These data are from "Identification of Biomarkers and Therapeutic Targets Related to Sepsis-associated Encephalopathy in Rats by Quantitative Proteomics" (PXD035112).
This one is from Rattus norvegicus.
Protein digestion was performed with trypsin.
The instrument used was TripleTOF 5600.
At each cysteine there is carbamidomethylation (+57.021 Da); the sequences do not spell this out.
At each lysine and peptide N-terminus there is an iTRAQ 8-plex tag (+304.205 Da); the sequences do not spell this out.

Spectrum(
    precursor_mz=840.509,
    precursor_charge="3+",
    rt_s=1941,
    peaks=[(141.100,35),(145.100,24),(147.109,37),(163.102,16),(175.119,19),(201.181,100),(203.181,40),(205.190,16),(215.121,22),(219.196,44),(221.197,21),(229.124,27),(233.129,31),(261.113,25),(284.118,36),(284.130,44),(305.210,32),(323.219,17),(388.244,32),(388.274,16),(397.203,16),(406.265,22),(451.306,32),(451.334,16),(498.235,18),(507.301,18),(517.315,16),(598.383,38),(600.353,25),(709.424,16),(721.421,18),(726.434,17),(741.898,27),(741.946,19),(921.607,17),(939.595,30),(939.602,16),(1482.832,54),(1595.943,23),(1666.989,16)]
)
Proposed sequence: TTKPYPADIVVQFK 0.99
Molecular formula: C97[13C]21H191N26[15N]3O30 | Calculated monoisotopic mass: 2518.4927 Da | Explained intensity: 27% | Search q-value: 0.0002 | Protein: Contactin-1 (Cntn1, Q63198) | Location: 236-249 | Taxon: Rattus norvegicus | Order not fixed by the main ion series: P4-Y5, P6-D8, F13-K14
Marked peaks:
598.383  y2
726.434  y3
406.265  b1
507.301  b2
939.602  b3
600.353  b5²⁺
1482.832  b8
1595.943  b9
709.424  y3-NH3
921.607  b3-H2O
397.203  internal PADI
305.210  intact tag